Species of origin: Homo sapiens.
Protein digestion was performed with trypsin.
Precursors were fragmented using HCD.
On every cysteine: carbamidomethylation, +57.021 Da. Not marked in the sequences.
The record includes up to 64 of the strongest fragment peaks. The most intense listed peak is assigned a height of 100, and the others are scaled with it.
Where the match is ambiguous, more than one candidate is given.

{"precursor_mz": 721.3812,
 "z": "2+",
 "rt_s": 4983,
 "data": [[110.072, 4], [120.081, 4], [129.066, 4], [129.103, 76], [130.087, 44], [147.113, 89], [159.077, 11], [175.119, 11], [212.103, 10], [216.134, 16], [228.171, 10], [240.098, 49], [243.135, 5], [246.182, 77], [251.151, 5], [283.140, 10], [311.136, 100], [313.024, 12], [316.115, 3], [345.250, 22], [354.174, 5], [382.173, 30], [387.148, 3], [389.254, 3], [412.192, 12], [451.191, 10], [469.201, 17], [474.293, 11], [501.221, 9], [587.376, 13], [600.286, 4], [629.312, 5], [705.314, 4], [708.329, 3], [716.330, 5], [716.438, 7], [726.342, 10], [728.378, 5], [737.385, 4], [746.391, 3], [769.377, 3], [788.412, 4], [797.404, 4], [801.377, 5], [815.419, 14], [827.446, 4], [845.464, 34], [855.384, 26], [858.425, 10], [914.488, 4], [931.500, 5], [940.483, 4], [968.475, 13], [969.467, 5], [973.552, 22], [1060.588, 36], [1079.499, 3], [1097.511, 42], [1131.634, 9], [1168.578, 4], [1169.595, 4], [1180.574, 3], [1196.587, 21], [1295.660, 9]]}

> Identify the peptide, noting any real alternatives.
1) [-17.0265]-QQAASKEELEVVK | 99%

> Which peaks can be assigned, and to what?
  147.113 y1
  246.182 y2
  345.250 y3
  474.293 y4
  587.376 y5
  845.464 y7
  973.552 y8
  1060.588 y9
  1131.634 y10
  240.098 b2
  311.136 b3
  382.173 b4
  469.201 b5
  726.342 b7
  855.384 b8
  968.475 b9
  1097.511 b10
  1196.587 b11
  1295.660 b12
  129.103 y1-H2O
  130.087 y1-NH3
  228.171 y2-H2O
  827.446 y7-H2O
  451.191 b5-H2O
  708.329 b7-H2O
  1079.499 b10-H2O
  212.103 a2
  283.140 a3
  159.077 int(AS)
  216.134 int(SK)
  243.135 int(EL)
  501.221 int(EELE)

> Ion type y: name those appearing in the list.
y1, y2, y3, y4, y5, y7, y8, y9 and y10.

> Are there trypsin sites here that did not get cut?
Missed cleavages: 1; C-terminal to K6.

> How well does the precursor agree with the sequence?
The calculated value is m/z 721.3803, and the resulting error is +1.3 ppm.